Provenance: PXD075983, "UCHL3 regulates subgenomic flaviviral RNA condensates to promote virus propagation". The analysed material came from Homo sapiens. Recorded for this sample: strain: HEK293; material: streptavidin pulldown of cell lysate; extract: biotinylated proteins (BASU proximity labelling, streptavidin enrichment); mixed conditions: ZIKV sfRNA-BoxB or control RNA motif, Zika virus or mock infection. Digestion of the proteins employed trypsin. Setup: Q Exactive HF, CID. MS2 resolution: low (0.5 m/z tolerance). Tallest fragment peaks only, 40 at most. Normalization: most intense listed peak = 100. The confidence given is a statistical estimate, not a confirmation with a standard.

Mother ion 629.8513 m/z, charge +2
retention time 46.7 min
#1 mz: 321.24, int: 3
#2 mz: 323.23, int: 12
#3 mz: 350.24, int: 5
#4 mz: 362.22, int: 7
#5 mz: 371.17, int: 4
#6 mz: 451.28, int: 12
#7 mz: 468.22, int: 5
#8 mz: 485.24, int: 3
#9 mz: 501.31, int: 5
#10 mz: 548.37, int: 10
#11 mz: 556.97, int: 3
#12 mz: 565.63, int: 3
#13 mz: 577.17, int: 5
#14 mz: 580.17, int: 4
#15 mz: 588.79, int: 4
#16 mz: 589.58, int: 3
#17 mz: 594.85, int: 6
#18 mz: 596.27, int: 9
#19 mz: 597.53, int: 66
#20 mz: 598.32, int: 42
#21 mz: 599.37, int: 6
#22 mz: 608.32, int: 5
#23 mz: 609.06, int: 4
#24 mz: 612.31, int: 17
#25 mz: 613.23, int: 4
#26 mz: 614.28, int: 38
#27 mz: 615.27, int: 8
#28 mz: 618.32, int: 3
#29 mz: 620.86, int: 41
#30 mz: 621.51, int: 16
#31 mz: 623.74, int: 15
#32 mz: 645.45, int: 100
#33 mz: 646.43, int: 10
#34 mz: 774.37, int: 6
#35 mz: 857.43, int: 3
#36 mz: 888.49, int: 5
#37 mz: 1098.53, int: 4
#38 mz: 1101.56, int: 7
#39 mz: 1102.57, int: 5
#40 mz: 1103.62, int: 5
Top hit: QELNEPPK[+304.2071]
Match confidence: 0.99
Alternative assignments: none
Chemical formula: C49[13C]7H92N12[15N]2O18
Theoretical neutral mass: 1257.6890 Da
Precursor error: -0.7 ppm
Cleavages seen: 6 of 7
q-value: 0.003
Protein match: PDZ and LIM domain protein 1 (PDLIM1, O00151)
Position in protein: 204-211
Organism: Homo sapiens
Observed mass: 1257.688 Da
Residues whose order the peaks leave open: Q1-E2
Peak labels:
ion	m/z
y(1)	451.28
y(2)	548.37
y(3)	645.45
y(4)	774.37
y(5)	888.49
y(6)^2	501.31
b(3)	371.17
b(4)	485.24
b(5)	614.28
b(4)-17	468.22
b(5)-18	596.27
precursor-18^2	620.86
b(5) M+1	615.27
y(3) M+1	646.43